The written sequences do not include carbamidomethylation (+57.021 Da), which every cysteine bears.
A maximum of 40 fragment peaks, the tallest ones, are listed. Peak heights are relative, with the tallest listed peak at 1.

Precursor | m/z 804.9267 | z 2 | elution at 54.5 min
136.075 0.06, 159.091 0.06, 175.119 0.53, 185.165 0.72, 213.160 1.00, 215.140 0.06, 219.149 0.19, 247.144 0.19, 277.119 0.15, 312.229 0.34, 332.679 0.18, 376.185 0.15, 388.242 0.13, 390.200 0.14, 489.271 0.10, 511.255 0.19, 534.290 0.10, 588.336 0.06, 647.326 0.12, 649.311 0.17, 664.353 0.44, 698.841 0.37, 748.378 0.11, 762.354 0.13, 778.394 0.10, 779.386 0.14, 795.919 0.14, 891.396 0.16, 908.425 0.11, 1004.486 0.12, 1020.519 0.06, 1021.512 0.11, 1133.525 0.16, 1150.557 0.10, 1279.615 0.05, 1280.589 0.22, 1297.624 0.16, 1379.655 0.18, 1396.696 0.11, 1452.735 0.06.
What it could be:
1) LVVFELEN(deam)FQ(deam)GRR (confidence 0.99)
Modified residues: deamidation on N8 and deamidation on Q10
Theoretical neutral mass: 1607.8308 Da
Precursor mass error: +5.0 ppm
Backbone bonds with an ion: 10 of 12
From protein: Beta-crystallin B1 (CRYBB1, P53674)
Protein positions: 61-73
Species: Homo sapiens
Explained peaks: y1 at 175.119 | a2 at 185.165 | b2 at 213.160 | VF-CO internal at 219.149 | VF internal at 247.144 | FE internal at 277.119 | b3 at 312.229 | VFE internal at 376.185 | y3 at 388.242 | y6++ at 390.200 | VFEL internal at 489.271 | y8++ at 511.255 | b5 at 588.336 | y5-NH3 at 647.326 | y10++ at 649.311 | y5 at 664.353 | y11++ at 698.841 | y12++ at 748.378 | y6-NH3 at 762.354 | y6 at 779.386 | parent-H2O++ at 795.919 | y7-NH3 at 891.396 | y7 at 908.425 | y8-NH3 at 1004.486 | y8 at 1021.512 | y9-NH3 at 1133.525 | y9 at 1150.557 | y10-H2O at 1279.615 | y10-NH3 at 1280.589 | y10 at 1297.624 | y11-NH3 at 1379.655 | y11 at 1396.696

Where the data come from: Source species: Homo sapiens. Experimental condition: material: lens fiber cells; extract: urea-insoluble fraction; lens region: cortex. Protease used: trypsin. Spectra were acquired by HCD fragmentation; the instrument was Q Exactive.